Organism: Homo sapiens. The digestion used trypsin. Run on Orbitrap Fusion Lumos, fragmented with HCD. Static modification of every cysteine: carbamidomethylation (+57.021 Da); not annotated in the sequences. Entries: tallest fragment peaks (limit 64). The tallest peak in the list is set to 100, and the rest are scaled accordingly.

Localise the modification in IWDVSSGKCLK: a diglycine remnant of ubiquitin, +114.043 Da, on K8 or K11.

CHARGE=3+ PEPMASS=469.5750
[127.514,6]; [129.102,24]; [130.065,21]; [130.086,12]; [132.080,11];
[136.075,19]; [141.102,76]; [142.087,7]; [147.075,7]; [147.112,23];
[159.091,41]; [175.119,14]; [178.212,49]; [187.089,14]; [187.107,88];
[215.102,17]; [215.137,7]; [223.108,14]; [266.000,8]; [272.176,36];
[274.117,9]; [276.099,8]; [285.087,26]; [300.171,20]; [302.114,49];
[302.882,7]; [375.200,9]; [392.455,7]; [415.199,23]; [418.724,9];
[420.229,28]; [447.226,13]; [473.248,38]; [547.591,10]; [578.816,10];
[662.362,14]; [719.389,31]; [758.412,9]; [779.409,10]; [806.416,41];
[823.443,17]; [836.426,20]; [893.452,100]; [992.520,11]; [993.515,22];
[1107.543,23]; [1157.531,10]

K8 accounts for y1 at 147.112 and y3 at 420.229, which K11 cannot do. Site = K8; peptide = IWDVSSGK[GG]CLK.

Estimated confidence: 0.99
Peaks accounted for:
y1 +K: 147.112
y3 +CL: 420.229
y4 +K[GG]: 662.362
y5 +G: 719.389
y6 +S: 806.416
y7 +S: 893.452
y7^2: 447.226
y8 +V: 992.520
y9 +D: 1107.543
b2 +IW: 300.171
b3 +D: 415.199
y1-H2O: 129.102
y1-NH3: 130.086
a2: 272.176
imm. W: 159.091